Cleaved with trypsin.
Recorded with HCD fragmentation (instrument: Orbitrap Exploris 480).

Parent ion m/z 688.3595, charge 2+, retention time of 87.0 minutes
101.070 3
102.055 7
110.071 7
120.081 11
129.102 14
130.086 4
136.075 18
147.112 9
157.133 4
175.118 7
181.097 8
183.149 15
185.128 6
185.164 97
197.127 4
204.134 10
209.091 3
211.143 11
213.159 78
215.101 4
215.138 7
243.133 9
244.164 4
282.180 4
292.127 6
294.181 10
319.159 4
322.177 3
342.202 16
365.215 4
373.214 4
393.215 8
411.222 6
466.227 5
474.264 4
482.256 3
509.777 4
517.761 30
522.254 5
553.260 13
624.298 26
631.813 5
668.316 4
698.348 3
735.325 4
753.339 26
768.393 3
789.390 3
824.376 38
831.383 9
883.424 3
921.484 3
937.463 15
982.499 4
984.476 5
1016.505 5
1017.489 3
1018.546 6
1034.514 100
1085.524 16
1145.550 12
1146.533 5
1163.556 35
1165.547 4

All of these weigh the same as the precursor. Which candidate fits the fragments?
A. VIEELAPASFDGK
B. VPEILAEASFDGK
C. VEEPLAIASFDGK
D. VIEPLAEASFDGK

Answer: D (VIEPLAEASFDGK).

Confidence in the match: confident
Peak assignments: 102.055 (immonium E); 120.081 (immonium F); 129.102 (y1-H2O); 130.086 (y1-NH3); 147.112 (y1); 157.133 (LA-CO internal); 183.149 (PL-CO internal); 185.128 (LA internal); 185.164 (a2); 204.134 (y2); 211.143 (PL internal); 213.159 (b2); 215.138 (IE-CO internal); 243.133 (IE internal); 282.180 (PLA internal); 319.159 (y3); 342.202 (b3); 411.222 (EPLA internal); 466.227 (y4); 482.256 (PLAEA internal); 517.761 (y10^2+); 553.260 (y5); 624.298 (y6); 735.325 (y7-H2O); 753.339 (y7); 824.376 (y8); 937.463 (y9); 1016.505 (y10-H2O); 1017.489 (y10-NH3); 1034.514 (y10); 1145.550 (y11-H2O); 1146.533 (y11-NH3); 1163.556 (y11)